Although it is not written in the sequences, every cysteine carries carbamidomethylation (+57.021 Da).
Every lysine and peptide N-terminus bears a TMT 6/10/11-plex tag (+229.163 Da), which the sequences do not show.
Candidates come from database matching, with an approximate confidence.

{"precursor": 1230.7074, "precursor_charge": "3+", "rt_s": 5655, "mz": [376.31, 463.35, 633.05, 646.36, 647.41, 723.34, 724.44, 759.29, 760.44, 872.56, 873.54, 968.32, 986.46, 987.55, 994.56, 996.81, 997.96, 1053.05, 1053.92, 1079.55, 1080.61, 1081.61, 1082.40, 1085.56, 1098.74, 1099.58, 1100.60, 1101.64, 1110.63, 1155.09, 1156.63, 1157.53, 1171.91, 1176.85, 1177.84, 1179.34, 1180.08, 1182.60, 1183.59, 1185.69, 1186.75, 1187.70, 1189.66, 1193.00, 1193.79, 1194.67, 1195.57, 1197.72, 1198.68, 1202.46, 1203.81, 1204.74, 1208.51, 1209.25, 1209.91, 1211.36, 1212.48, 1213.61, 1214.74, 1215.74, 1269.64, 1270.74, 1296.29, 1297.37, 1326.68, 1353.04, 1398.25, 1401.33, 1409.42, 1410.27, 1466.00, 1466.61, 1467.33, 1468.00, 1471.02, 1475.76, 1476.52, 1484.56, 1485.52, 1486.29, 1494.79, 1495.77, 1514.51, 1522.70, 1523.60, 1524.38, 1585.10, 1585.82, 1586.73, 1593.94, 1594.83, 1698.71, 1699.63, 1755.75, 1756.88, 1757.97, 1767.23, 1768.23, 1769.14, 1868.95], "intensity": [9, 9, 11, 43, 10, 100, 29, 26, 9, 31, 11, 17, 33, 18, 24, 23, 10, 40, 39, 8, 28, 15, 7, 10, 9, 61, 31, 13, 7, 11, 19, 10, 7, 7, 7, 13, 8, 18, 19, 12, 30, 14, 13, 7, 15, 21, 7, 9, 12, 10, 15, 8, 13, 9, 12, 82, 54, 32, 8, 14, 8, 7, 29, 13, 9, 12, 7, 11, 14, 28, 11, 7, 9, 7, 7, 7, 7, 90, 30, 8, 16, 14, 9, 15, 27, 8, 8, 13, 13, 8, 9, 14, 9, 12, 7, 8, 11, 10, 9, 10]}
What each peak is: y1 376.31 | y2 463.35 | y4 723.34 | y5 1080.61 | y6 1193.79 | y7++ 633.05 | y9 1494.79 | y10 1593.94 | y14++ 996.81 | y15++ 1053.05 | y16++ 1110.63 | y18++ 1182.60 | y19++ 1211.36 | y21++ 1296.29 | y22++ 1353.04 | y23++ 1410.27 | y24++ 1466.61 | y25++ 1522.70 | b4 646.36 | b5 759.29 | b6 872.56 | b7 986.46 | b8 1099.58 | b9 1156.63 | b10 1269.64 | b11 1326.68 | b14 1585.82 | b20++ 1098.74 | b25++ 1484.56 | b4 isotope 647.41 | y4 isotope 724.44 | b5 isotope 760.44 | b6 isotope 873.54 | b7 isotope 987.55 | b8 isotope 1100.60 | b9 isotope 1157.53 | b10 isotope 1270.74 | y9 isotope 1495.77 | b14 isotope 1586.73 | y10 isotope 1594.83
Rank 1: SITDIINIGIGGSDLGPLMVTEALKPYSK
Match confidence: high
Molecular formula: C158[13C]12H284N35[15N]3O49S
Calculated mass: 3689.0934 Da
Share of listed intensity explained: 55%
Backbone bonds with an ion: 19 of 28
Stretches of unproven order: S1-D4, G12-S13, G16-M19, T21-E22, P26-Y27

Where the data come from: The sample under study is from Mus musculus. Proteins were cut into peptides with trypsin. Tandem mass spectra were obtained by CID. Fragment tolerance: 0.5 m/z.